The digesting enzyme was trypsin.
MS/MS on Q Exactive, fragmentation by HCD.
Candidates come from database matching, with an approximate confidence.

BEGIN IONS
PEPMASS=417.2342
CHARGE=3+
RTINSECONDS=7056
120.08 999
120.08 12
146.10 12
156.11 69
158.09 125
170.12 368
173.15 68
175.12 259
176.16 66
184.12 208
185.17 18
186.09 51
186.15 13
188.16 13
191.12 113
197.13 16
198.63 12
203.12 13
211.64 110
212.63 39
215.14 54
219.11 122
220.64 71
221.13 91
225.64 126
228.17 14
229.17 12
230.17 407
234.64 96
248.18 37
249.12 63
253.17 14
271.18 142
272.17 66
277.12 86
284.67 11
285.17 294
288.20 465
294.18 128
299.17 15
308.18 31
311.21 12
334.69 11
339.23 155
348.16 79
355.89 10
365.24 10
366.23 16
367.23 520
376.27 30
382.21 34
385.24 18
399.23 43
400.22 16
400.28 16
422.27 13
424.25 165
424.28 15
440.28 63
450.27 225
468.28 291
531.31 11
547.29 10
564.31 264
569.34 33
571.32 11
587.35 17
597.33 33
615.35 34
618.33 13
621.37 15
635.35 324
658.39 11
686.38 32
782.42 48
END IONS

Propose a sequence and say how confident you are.
(+229.16)-HTFAFELR - 0.99

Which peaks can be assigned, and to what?
- 175.12: y(1)
- 288.20: y(2)
- 564.31: y(4)
- 635.35: y(5)
- 782.42: y(6)
- 367.23: b(1)
- 184.12: b(1)(2+)
- 468.28: b(2)
- 234.64: b(2)(2+)
- 615.35: b(3)
- 308.18: b(3)(2+)
- 686.38: b(4)
- 158.09: y(1)-NH3
- 271.18: y(2)-NH3
- 399.23: y(3)-H2O
- 400.22: y(3)-NH3
- 547.29: y(4)-NH3
- 618.33: y(5)-NH3
- 450.27: b(2)-H2O
- 225.64: b(2)-H2O(2+)
- 597.33: b(3)-H2O
- 299.17: b(3)-H2O(2+)
- 334.69: b(4)-H2O(2+)
- 339.23: a(1)
- 440.28: a(2)
- 587.35: a(3)
- 658.39: a(4)
- 191.12: int. FA-CO
- 219.11: int. FA
- 221.13: int. TF-CO
- 249.12: int. TF
- 277.12: int. FE
- 348.16: int. AFE
- 120.08: immonium F
- 230.17: cleaved tag

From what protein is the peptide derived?
Mast cell carboxypeptidase A (CPA3, P15088), residues 373 to 380.

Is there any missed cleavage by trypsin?
Missed cleavages: none.